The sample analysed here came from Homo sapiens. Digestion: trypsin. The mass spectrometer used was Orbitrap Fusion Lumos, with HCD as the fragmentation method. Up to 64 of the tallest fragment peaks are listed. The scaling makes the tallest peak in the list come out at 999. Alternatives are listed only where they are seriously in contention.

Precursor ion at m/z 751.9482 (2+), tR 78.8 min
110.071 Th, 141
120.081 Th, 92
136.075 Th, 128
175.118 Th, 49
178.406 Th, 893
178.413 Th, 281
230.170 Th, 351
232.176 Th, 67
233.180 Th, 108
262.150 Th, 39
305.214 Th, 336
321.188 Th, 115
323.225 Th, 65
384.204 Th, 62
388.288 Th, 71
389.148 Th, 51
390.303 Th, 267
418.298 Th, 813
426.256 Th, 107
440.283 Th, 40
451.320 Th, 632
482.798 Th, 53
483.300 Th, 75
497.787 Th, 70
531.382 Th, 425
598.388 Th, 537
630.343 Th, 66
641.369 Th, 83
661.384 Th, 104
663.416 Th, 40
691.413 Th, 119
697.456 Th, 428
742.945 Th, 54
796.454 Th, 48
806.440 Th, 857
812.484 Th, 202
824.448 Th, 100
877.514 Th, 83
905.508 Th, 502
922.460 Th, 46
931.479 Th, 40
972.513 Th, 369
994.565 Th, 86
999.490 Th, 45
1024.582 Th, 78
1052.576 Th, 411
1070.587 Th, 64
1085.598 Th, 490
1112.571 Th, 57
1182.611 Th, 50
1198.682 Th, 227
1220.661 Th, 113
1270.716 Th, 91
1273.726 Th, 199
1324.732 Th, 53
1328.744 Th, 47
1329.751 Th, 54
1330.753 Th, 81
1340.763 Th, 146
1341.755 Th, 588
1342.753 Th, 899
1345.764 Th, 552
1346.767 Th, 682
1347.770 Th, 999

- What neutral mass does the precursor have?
  From (m/z − 1.00728) × 2 we get 1501.882 Da.

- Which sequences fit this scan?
  1) (tmtpro)-LLC(cam)DVFK(tmtpro) - confident

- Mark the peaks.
  120.081  immonium F
305.214  tag ion
389.148  internal-LC(cam)D
390.303  a1
418.298  b1
451.320  y1
531.382  b2
598.388  y2
663.416  a3
691.413  b3
697.456  y3
742.945  precursor-H2O++
806.440  b4
812.484  y4
877.514  a5
905.508  b5
972.513  y5
1024.582  a6
1052.576  b6
1085.598  y6

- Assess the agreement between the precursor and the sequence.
  The m/z should be 751.9485 in theory, so the error is -0.3 ppm.

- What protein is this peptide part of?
  Long-chain fatty acid transport protein 6 (SLC27A6, Q9Y2P4), residues 448 to 454.

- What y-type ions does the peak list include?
  y1, y2, y3, y4, y5 and y6.

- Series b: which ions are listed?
  b1, b2, b3, b4, b5 and b6.